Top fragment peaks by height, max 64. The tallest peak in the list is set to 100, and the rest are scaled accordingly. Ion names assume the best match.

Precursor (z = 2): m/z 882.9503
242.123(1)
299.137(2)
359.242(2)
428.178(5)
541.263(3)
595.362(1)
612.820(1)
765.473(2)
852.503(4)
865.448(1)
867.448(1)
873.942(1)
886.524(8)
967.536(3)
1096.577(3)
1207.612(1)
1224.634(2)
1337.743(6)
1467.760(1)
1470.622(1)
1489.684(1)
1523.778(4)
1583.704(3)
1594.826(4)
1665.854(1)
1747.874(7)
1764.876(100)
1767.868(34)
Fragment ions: 359.242 = y3 | 595.362 = y5 | 765.473 = y7 | 852.503 = y8 | 967.536 = y9 | 1096.577 = y10 | 1224.634 = y11 | 612.820 = y11^2 | 1337.743 = y12 | 1523.778 = y14 | 1594.826 = y15 | 1665.854 = y16 | 299.137 = b4 | 428.178 = b5 | 541.263 = b6 | 1207.612 = y11-17 | 873.942 = p-18^2
Sequences that fit: {"(+27.99)-AAAGELQEDSGLHVLAR": "90%"}
PTMs: formylation on the N-terminus | Elemental formula: C74H121N23O27 | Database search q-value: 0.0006

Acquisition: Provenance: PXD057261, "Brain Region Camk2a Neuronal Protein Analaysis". This one is from Mus musculus. The protein sample was treated with trypsin for digestion. Acquisition was done on timsTOF Pro.